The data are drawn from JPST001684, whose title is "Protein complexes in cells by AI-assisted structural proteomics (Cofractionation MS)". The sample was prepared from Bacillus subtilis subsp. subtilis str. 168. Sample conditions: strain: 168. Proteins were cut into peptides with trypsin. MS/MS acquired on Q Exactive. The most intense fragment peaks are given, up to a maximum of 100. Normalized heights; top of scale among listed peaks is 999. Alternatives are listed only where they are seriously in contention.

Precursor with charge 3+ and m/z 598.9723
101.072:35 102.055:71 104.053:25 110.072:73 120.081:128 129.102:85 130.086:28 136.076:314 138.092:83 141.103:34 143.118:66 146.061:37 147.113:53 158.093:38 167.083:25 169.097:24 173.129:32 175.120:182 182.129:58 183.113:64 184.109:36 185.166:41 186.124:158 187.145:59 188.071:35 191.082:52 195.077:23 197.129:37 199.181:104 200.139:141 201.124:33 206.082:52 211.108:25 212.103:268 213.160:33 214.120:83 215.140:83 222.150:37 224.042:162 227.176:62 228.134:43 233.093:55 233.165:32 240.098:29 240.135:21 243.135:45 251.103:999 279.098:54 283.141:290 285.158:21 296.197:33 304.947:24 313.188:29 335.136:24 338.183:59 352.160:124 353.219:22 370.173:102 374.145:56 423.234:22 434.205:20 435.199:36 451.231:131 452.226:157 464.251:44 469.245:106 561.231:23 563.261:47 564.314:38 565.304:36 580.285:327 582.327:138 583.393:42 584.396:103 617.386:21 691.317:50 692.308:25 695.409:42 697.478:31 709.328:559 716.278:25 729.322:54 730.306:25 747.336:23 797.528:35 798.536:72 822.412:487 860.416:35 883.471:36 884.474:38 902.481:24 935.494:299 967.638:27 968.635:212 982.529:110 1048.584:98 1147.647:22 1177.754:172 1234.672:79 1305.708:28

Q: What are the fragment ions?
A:
101.07,Q immonium
102.06,E immonium
136.08,Y immonium
158.09,y1-NH3
175.12,y1
184.11,internal PN-CO
185.17,internal VI-CO
199.18,internal IL-CO
212.10,internal PN
213.16,internal VI
215.14,internal LE-CO
227.18,internal IL
243.14,internal LE
251.10,a2
279.10,b2
283.14,internal PNA
338.18,y2
370.17,internal PNAS
435.20,y3-NH3
452.23,y3
469.25,internal PNASV
561.23,b5
563.26,y4-NH3
580.29,y4
582.33,internal PNASVI
691.32,y5-H2O
709.33,y5
729.32,b7-H2O
730.31,b7-NH3
747.34,b7
822.41,y6
860.42,b8
935.49,y7
1048.58,y8
1147.65,y9
1234.67,y10
1305.71,y11

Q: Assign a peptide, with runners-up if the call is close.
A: DYPNASVILLEQNYR
Chance of being right: 99%
Also possible: none

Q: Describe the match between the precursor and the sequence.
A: Calculation gives m/z 598.9722, hence an error of +0.1 ppm.

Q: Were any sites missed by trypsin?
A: There are none.

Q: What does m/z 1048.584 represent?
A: m/z 1048.584 represents y8, namely the last 8 residues (ILLEQNYR), charge 1+.